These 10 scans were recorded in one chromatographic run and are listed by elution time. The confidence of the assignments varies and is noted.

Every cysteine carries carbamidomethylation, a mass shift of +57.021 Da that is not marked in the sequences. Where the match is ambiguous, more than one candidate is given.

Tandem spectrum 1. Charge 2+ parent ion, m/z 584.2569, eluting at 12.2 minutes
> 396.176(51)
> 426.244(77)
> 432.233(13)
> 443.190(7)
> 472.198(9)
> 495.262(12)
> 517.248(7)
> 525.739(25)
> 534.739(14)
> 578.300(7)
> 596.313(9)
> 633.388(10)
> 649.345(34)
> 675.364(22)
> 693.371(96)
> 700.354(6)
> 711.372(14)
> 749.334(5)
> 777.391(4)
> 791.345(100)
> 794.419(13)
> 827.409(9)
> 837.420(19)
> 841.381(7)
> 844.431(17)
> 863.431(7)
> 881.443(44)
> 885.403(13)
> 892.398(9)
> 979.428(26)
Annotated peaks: 396.18 is y7^2; 426.24 is y4; 495.26 is y5-98; 596.31 is y6-98; 693.37 is y7-98; 791.35 is y7; 794.42 is y8-98; 881.44 is y9-98; 892.40 is y8; 979.43 is y9
Match: STSTPTS(ph)PGPR
Est. probability: 0.95
Alternative assignments: STSTPT(ph)SPGPR (prob. 0.05)
Positional isomers that this scan does not fully resolve.
Mods: phosphorylation on S7; Theoretical neutral mass: 1166.4969 Da; Precursor mass error: +2.0 ppm; Measured neutral mass: 1166.499 Da

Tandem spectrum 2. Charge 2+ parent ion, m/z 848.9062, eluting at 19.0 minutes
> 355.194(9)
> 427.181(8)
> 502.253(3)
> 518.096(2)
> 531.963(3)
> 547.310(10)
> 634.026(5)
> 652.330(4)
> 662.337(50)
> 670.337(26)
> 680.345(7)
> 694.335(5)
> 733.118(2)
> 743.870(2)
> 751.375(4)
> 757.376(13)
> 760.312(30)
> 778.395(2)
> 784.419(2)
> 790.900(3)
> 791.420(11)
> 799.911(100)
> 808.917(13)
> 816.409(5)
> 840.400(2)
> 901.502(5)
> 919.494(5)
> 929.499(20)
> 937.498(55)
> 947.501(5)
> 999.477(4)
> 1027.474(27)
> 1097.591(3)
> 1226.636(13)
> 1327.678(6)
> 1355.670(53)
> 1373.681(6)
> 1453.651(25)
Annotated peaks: 355.19 is y3-18; 427.18 is internal PAEE; 502.25 is y4; 547.31 is b5-98; 652.33 is y6-18; 662.34 is b6-98; 670.34 is y6; 760.31 is b6; 799.91 is precursor-98^2; 816.41 is b8-98; 840.40 is precursor-17^2; 919.49 is y9-18; 929.50 is b9-98; 937.50 is y9; 999.48 is a9; 1027.47 is b9; 1097.59 is b11-98; 1226.64 is b12-98; 1355.67 is b13-98; 1453.65 is b13
Match: IHRAS(ph)DPGLPAEEPK
Est. probability: 0.99
Mods: phosphorylation on S5; Theoretical neutral mass: 1695.7981 Da; Precursor mass error: -0.2 ppm; Measured neutral mass: 1695.798 Da

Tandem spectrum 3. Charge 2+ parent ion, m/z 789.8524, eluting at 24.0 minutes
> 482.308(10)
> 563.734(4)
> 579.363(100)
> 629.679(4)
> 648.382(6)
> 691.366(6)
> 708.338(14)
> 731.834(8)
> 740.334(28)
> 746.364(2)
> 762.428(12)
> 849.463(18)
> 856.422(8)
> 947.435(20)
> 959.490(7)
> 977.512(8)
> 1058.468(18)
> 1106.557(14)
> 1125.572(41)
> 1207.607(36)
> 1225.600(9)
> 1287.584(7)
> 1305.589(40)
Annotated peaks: 482.31 is y4; 579.36 is y5; 648.38 is y6-98; 746.36 is y6; 762.43 is y7-98; 849.46 is y8-98; 947.44 is y8; 977.51 is y9-98; 1058.47 is y9-17; 1106.56 is y10-98; 1207.61 is y11-98; 1287.58 is y11-18; 1305.59 is y11
Match: ICTEQSNS(ph)PPPIR
Est. probability: 0.99
Mods: phosphorylation on S8; Theoretical neutral mass: 1577.6909 Da; Precursor mass error: -0.4 ppm; Measured neutral mass: 1577.690 Da

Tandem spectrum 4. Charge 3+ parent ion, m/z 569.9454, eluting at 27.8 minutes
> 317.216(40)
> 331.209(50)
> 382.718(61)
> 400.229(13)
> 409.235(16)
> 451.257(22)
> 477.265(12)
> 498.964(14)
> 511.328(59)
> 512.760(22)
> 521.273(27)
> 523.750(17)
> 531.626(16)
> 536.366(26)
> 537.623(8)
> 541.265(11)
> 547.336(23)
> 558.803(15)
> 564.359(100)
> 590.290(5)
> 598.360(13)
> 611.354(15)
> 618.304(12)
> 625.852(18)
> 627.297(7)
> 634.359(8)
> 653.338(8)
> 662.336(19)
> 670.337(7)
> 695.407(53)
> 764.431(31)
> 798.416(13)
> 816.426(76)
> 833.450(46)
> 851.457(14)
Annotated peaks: 331.21 is b6-98^2; 382.72 is y8-98^2; 511.33 is y5; 523.75 is y10^2; 564.36 is b5-98; 598.36 is y6; 627.30 is b12-98^2; 662.34 is b5; 695.41 is y7; 764.43 is y8-98; 851.46 is y9-98
Match: KRPS(ph)LPSS(ph)PSPGLPK
Est. probability: 0.95
Mods: phosphorylation on S4 and phosphorylation on S8; Theoretical neutral mass: 1706.8158 Da; Precursor mass error: -0.8 ppm; Measured neutral mass: 1706.814 Da

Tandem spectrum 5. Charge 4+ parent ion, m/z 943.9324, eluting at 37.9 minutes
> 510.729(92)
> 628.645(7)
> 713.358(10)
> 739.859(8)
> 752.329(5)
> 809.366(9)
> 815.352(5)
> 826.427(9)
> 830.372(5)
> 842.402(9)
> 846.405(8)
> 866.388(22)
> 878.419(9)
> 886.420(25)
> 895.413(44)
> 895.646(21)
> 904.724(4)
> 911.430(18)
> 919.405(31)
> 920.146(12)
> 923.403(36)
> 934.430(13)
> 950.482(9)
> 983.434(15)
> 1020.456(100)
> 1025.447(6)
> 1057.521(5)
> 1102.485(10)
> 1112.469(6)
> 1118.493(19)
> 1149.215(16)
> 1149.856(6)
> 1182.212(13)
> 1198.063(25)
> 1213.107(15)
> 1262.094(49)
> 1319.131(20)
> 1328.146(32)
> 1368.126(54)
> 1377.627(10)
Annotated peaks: 510.73 is y12^2; 752.33 is y8; 809.37 is y9; 846.41 is b15-17^2; 866.39 is y10; 923.40 is y11; 934.43 is y20-98^2; 983.43 is y20^2; 1020.46 is y12; 1149.22 is y33^3; 1328.15 is b24-98^2; 1368.13 is b24-18^2
Match: ETPQGELRPEVVEDEVPRS(ph)PVAEEPGGGGSSSSEAK
Est. probability: 0.45
Alternative assignments: ET(ph)PQGELRPEVVEDEVPRSPVAEEPGGGGSSSSEAK (prob. 0.15)
Positional isomers that this scan does not fully resolve.
Measured neutral mass: 3771.700 Da

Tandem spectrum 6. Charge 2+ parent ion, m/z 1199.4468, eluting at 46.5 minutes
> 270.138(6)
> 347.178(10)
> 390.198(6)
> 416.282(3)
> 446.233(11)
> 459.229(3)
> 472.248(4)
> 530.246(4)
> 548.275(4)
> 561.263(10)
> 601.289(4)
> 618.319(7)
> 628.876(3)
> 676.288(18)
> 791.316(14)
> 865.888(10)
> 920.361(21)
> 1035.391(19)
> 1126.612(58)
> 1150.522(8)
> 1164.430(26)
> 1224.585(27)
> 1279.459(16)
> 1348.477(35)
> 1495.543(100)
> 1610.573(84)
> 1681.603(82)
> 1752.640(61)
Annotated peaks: 390.20 is b3; 446.23 is y4; 459.23 is b4-18; 548.28 is b5; 561.26 is y5; 601.29 is b6-18; 676.29 is y6; 791.32 is y7; 920.36 is y8; 1035.39 is y9; 1164.43 is y10; 1279.46 is y11; 1348.48 is y12-98; 1495.54 is y13-98; 1610.57 is y14-98; 1681.60 is y15-98; 1752.64 is y16-98
Match: FLESAAADFS(ph)DEDEDDDVDGR
Est. probability: 0.99
Mods: phosphorylation on S10; Theoretical neutral mass: 2396.8806 Da; Precursor mass error: -0.6 ppm; Measured neutral mass: 2396.879 Da

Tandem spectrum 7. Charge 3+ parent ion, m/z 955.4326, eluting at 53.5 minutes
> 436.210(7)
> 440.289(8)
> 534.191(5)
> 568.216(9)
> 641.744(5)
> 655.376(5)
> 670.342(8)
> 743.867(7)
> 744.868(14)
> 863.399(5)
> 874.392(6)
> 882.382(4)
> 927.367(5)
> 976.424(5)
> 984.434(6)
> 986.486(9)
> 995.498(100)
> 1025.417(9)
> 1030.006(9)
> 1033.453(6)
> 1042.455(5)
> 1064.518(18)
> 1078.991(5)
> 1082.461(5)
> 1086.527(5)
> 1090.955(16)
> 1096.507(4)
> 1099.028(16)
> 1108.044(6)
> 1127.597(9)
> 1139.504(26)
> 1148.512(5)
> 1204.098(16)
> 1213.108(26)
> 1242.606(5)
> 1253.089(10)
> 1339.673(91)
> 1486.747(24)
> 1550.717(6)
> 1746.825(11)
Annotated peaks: 440.29 is y4; 655.38 is y6; 670.34 is y12^2; 743.87 is y13^2; 986.49 is y18-18^2; 995.50 is y18^2; 1030.01 is y19-98^2; 1042.46 is b11-98; 1078.99 is y19^2; 1127.60 is y10; 1242.61 is y11; 1339.67 is y12; 1486.75 is y13
Match: GS(ph)VPLSSS(ph)PPATHFPDETEITNPVPK
Est. probability: 0.45
Alternative assignments: GSVPLS(ph)SS(ph)PPATHFPDETEITNPVPK (prob. 0.25); GSVPLSS(ph)S(ph)PPATHFPDETEITNPVPK (prob. 0.15)
Positional isomers that this scan does not fully resolve.
Measured neutral mass: 2863.276 Da

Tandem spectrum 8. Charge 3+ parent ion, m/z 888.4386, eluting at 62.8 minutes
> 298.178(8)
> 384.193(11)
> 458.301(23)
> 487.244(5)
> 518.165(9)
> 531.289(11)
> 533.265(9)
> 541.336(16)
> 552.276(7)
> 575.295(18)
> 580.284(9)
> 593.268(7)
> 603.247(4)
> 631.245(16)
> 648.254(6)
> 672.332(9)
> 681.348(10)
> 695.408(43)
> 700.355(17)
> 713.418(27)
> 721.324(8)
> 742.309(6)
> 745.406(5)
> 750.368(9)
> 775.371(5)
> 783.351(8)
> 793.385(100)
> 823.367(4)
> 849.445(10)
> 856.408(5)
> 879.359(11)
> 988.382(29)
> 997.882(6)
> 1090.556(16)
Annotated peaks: 298.18 is internal PVT; 458.30 is y4; 541.34 is y5-98; 580.28 is y11-98^2; 672.33 is y13-98^2; 695.41 is y7-98; 721.32 is y13^2; 775.37 is y7-18; 793.39 is y7; 1090.56 is y10
Match: IEIPVTPTGQSVPSS(ph)PSIPGT(ph)PTLK
Est. probability: 0.60
Alternative assignments: IEIPVTPTGQSVPS(ph)SPSIPGT(ph)PTLK (prob. 0.20)
Positional isomers that this scan does not fully resolve.
Measured neutral mass: 2662.294 Da

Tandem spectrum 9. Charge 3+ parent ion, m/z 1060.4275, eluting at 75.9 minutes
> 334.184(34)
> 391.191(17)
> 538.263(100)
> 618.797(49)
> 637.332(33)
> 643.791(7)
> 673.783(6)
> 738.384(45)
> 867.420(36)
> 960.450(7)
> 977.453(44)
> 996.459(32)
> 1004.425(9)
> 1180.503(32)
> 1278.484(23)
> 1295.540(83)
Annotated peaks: 391.19 is y3; 538.26 is y4; 637.33 is y5; 738.38 is y6; 867.42 is y7; 977.45 is b9; 996.46 is y8; 1180.50 is y10-98; 1278.48 is y10; 1295.54 is y11-98
Match: YGLLANTEDPTEMAS(ph)LDS(ph)DEETVFESR
Est. probability: 0.60
Alternative assignments: YGLLANTEDPT(ph)EMASLDS(ph)DEETVFESR (prob. 0.25)
Positional isomers that this scan does not fully resolve.
Measured neutral mass: 3178.261 Da

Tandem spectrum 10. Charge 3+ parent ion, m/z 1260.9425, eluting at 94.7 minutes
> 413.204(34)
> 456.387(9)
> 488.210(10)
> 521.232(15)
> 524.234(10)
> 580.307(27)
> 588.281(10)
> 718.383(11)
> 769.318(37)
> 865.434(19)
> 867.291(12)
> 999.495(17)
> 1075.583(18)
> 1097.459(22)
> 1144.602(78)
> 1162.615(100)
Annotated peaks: 413.20 is internal PSLD; 580.31 is b5; 718.38 is y6; 865.43 is b8; 999.50 is y9-98; 1075.58 is b10; 1097.46 is y9; 1144.60 is b11-18; 1162.62 is b11
Match: HLLSEPSTPLSPPGPGDVFFPSLDPVPDS(ph)PNFEVI
Est. probability: 0.60
Measured neutral mass: 3779.806 Da

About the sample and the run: The sample comes from Homo sapiens. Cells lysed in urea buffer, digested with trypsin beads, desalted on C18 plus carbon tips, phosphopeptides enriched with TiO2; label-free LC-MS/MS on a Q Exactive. The sample: strain: P31/FUJ; material: acute myeloid leukaemia cell line cells; health: acute myeloid leukaemia; treatment: cytarabine; dose: 2 µM; time: 24 h; extract: phosphopeptide enrichment (TiO2). Digested with trypsin. Instrument of acquisition: Q Exactive.